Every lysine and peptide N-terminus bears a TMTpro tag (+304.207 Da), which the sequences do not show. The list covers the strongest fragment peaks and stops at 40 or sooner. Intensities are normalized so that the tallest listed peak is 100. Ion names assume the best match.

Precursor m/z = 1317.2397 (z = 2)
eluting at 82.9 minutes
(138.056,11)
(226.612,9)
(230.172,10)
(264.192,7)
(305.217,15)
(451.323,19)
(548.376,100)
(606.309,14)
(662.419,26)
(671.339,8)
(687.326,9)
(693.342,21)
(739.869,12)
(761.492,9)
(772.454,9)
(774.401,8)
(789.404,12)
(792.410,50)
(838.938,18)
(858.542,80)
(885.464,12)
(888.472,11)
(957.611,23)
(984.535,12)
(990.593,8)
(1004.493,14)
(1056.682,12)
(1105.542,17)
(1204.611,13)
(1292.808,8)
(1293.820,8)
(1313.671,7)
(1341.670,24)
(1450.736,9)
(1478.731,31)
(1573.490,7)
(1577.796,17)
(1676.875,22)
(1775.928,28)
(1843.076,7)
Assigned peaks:
| m/z | ion |
|---|---|
| 451.32 | y1+ |
| 548.38 | y2+ |
| 662.42 | y3+ |
| 761.49 | y4+ |
| 858.54 | y5+ |
| 957.61 | y6+ |
| 1056.68 | y7+ |
| 1292.81 | y9+ |
| 606.31 | b3+ |
| 693.34 | b4+ |
| 792.41 | b5+ |
| 1004.49 | b7+ |
| 1105.54 | b8+ |
| 1204.61 | b9+ |
| 1341.67 | b10+ |
| 671.34 | b10++ |
| 1478.73 | b11+ |
| 739.87 | b11++ |
| 1577.80 | b12+ |
| 789.40 | b12++ |
| 1676.88 | b13+ |
| 838.94 | b13++ |
| 1775.93 | b14+ |
| 888.47 | b14++ |
| 774.40 | b5-H2O+ |
| 1313.67 | a10+ |
| 1450.74 | a11+ |
| 687.33 | internal-PDTVHH |
| 305.22 | cleaved tag |
| 1293.82 | y9+ iso1 |
Top hit: GEDSVPDTVHHVVVPVNPK
Probability: 0.99
Modified residues: only the fixed ones
Calculated monoisotopic mass: 2632.4470 Da
Precursor error: +6.8 ppm
Explained intensity: 87%
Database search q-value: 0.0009
Residues whose order the peaks leave open: G1-D3, P6-D7

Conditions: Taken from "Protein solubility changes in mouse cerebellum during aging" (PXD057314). The analysed material came from Mus musculus. Conditions of this sample: run type: fraction series; material: cerebellum; fraction: 64. Proteolysis was carried out with trypsin. Which instrument and fragmentation? Orbitrap Exploris 480 and HCD.